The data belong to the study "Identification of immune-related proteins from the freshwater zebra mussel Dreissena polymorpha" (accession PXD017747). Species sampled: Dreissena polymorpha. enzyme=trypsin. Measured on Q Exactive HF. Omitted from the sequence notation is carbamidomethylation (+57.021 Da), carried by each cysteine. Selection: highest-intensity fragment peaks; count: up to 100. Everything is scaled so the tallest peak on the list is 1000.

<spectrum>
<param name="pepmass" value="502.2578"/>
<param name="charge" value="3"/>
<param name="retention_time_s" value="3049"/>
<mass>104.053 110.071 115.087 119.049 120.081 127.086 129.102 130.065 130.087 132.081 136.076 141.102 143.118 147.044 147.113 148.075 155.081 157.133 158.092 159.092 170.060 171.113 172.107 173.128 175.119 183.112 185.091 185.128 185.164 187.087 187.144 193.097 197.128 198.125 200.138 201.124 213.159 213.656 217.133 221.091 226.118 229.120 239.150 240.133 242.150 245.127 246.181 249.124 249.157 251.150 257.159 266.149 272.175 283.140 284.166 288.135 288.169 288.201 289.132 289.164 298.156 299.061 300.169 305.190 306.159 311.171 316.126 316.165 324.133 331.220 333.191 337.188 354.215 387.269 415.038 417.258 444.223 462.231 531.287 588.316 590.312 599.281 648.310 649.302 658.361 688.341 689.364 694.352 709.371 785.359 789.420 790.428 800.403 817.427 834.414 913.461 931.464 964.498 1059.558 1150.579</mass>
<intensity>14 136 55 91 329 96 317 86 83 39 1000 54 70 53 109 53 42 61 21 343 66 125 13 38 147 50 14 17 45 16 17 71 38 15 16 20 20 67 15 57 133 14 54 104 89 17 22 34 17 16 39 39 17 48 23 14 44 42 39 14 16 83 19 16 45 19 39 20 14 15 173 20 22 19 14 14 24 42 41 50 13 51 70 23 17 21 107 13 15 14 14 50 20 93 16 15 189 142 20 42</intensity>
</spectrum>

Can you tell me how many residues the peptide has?
It contains 12 residues.

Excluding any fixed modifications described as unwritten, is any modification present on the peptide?
Modifications to report: none.

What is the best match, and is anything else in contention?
{"YGPQKPSVWEWK": 0.99}

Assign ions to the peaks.
ion	m/z
y1	147.113
y2	333.191
y3	462.231
y4	648.310
y6	834.414
y7	931.464
y8	1059.558
b2	221.091
y1-H2O	129.102
y1-NH3	130.087
y2-NH3	316.165
y3-H2O	444.223
y7-H2O	913.461
a2	193.097
GPQ internal	283.140
PQK internal	354.215
PSVWE internal	599.281
PSVWEW internal	785.359
Y immonium	136.076
W immonium	159.092

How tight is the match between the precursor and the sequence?
The expected m/z is 502.2576, making the error +0.3 ppm.

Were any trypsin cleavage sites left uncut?
No.

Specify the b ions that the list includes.
b2.